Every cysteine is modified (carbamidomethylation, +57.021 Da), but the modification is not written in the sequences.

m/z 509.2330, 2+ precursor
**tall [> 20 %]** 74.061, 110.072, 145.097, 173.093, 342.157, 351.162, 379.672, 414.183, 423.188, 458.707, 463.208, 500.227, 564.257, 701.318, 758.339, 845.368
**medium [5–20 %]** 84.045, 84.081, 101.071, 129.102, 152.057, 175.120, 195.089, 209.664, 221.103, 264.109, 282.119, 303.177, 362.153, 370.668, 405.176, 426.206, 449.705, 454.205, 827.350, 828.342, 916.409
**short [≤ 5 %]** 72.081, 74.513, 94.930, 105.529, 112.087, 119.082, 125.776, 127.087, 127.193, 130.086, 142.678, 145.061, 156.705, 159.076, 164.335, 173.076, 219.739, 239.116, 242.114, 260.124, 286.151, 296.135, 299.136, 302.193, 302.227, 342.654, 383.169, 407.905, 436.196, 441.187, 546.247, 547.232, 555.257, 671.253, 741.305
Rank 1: TASGHTCQR
Certainty: 99%
Other possibilities: none close
PTMs: only the fixed ones | Calculated mass: 1016.4458 Da | Share of listed intensity explained: 86% | Backbone bonds with an ion: 8 of 8 | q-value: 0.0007 | Measured neutral mass: 1016.451 Da | Stretches of unproven order: none
Fragment assignments: 145.097 a2; 564.257 y4; 845.368 y7; 423.188 y7^2+; 173.093 b2; 414.183 y7-H2O^2+; 110.072 H immonium; 351.162 y5^2+; 758.339 y6; 342.157 y5-H2O^2+; 379.672 y6^2+; 458.707 y8^2+; 463.208 y3; 701.318 y5; 74.061 a1; 500.227 prec-H2O^2+; 370.668 y6-H2O^2+; 175.120 y1; 449.705 y8-H2O^2+; 101.071 Q immonium; 195.089 int. GH; 303.177 y2; 84.045 Q-NH3 immonium; 282.119 int. SGH; 454.205 b5; 916.409 y8; 828.342 y7-NH3; 264.109 int. SGH-H2O; 221.103 int. HT-H2O; 547.232 y4-NH3; 436.196 b5-H2O; 741.305 y6-NH3; 296.135 int. GHT; 555.257 b6; 112.087 R-NH3 immonium; 242.114 b3-H2O; 546.247 y4-H2O; 159.076 int. AS; 299.136 b4-H2O; 383.169 int. SGHT; 286.151 y2-NH3; 145.061 int. SG; 260.124 b3; 239.116 int. HT

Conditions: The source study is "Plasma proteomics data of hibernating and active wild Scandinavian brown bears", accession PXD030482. Organism of origin: Ursus arctos arctos. Sample details: material: blood plasma (EDTA); extract: 50K MWCO filter permeate. The protease used was trypsin. Setup: Q Exactive HF, HCD.